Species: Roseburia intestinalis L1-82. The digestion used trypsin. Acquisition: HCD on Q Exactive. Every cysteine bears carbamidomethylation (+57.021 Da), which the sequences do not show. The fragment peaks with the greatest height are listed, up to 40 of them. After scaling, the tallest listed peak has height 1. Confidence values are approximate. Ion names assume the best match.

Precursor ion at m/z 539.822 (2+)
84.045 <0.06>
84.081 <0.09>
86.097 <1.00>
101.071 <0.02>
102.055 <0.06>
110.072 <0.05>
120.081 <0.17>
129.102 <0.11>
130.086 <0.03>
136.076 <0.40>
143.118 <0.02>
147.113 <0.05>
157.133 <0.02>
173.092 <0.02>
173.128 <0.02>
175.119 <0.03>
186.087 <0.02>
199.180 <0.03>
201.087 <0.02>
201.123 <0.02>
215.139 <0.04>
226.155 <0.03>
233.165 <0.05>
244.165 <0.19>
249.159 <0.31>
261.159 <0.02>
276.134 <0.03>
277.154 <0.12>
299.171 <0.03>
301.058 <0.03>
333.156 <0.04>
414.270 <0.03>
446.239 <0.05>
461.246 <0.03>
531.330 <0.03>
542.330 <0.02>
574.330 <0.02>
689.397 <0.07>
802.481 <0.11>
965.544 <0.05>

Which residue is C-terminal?
Lysine, i.e. K.

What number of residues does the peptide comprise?
Its length is 9 residues.

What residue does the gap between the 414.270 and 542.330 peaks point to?
The step is 128.060; glutamine (Q) has residue mass 128.059 and matches it.

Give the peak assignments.
y1 +K: 147.11
y2 +P: 244.17
y4 +GL: 414.27
y5 +Q: 542.33
y6 +F: 689.40
y7 +L: 802.48
y8 +Y: 965.54
b2 +IY: 277.15
y1-H2O: 129.10
y1-NH3: 130.09
y2-H2O: 226.16
a2: 249.16
internal-QG: 186.09
internal-LF-CO: 233.17
internal-LF: 261.16
internal-FQ: 276.13
internal-QGL: 299.17
internal-FQG: 333.16
internal-LFQG: 446.24
imm. Q-NH3: 84.05
imm. K-NH3: 84.08
imm. L/I: 86.10
imm. Q: 101.07
imm. F: 120.08
imm. Y: 136.08

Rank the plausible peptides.
IYLFQGLPK
P(correct): 99%